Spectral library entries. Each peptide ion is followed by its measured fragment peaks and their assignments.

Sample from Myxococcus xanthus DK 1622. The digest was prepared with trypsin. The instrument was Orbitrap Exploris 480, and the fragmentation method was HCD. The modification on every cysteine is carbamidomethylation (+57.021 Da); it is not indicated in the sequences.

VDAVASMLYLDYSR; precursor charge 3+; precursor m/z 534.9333
251.122;52
253.118;22
262.154;5 "y2"
277.155;8 "internal LY"
279.116;23
281.114;13
286.139;26 "b3"
299.059;6
316.802;9
334.811;6
339.205;6
347.194;5
357.175;8 "internal DAVA"
385.208;7 "b4"
394.200;9
403.203;6 "internal ASML"
425.215;49 "y3"
426.210;17
454.229;8
456.242;6 "b5"
458.908;12
474.268;8
486.193;11
497.251;16
497.578;10
525.270;12 "b6-H2O"
529.581;9
540.241;100 "y4"
543.278;8 "b6"
557.242;12
561.327;10
562.331;16
566.735;5
585.272;9
587.357;11
595.800;6
596.297;6
643.300;6
646.323;5
649.297;10
652.313;6
653.326;84 "y5"
656.317;14
674.414;13
675.410;18
676.415;20
688.340;8
702.358;7
730.399;5
743.438;5
744.358;6
766.376;7
787.509;25
788.499;37
789.497;47
807.454;5
816.389;89 "y6"
902.442;7
923.468;5
929.473;27 "y7"
934.567;8
935.568;14
936.573;20
1218.591;10 "y10"
ID confidence: 99%